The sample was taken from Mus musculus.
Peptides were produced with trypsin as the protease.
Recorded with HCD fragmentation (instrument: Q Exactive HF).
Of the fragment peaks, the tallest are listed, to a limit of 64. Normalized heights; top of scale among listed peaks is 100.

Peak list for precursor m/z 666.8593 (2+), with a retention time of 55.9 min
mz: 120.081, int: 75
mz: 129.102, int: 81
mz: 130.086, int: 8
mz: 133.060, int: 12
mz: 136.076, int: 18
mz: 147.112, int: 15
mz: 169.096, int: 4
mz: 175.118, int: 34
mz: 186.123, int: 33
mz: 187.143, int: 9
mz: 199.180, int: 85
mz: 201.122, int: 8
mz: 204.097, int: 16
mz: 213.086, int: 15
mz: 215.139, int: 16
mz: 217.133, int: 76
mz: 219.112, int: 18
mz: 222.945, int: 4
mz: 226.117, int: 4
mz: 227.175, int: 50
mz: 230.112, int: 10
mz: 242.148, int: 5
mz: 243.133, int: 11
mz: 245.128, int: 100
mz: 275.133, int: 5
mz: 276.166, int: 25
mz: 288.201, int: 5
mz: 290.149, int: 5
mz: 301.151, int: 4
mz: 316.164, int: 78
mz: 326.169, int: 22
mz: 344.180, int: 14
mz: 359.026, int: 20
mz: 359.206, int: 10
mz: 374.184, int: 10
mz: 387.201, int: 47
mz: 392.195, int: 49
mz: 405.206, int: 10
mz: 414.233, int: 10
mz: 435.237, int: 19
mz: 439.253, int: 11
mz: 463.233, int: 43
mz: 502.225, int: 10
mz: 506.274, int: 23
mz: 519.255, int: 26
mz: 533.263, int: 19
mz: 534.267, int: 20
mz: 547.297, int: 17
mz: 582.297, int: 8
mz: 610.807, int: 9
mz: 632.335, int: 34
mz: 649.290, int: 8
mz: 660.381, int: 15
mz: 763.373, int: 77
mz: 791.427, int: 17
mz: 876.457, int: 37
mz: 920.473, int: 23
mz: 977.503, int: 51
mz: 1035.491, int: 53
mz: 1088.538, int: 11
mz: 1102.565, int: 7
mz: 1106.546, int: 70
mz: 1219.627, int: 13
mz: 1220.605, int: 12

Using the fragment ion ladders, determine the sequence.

The precursor appears at m/z 666.8593 with charge 2+; its neutral mass is 1331.704 Da.

Take water plus a proton (19.018) as the start and read the y series from the C-terminus:
y1 175.118: +156.100 = R
y2 276.166: +101.048 = T
y3 405.206: +129.040 = E
y4 533.263: +128.057 = Q
y5 632.335: +99.072 = V
y6 763.373: +131.038 = M
y7 876.457: +113.084 = L/I
y8 977.503: +101.046 = T
y9 1106.546: +129.043 = E
y10 1219.627: +113.081 = L/I
Beyond the last y ion, up to the whole peptide (MH+): 113.08 = L/I

Result: ILETIMVQETR, 1331.712 Da (calculated). The masses do not tell L from I, so that choice is not read from the ladders.

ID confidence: secure
Annotation: 175.12 -> y1 | 199.18 -> a2 | 227.18 -> b2 | 276.17 -> y2 | 326.17 -> internal LET-H2O | 344.18 -> internal LET | 387.20 -> y3-H2O | 405.21 -> y3 | 439.25 -> b4-H2O | 533.26 -> y4 | 632.34 -> y5 | 763.37 -> y6 | 876.46 -> y7 | 977.50 -> y8 | 1088.54 -> y9-H2O | 1106.55 -> y9 | 1219.63 -> y10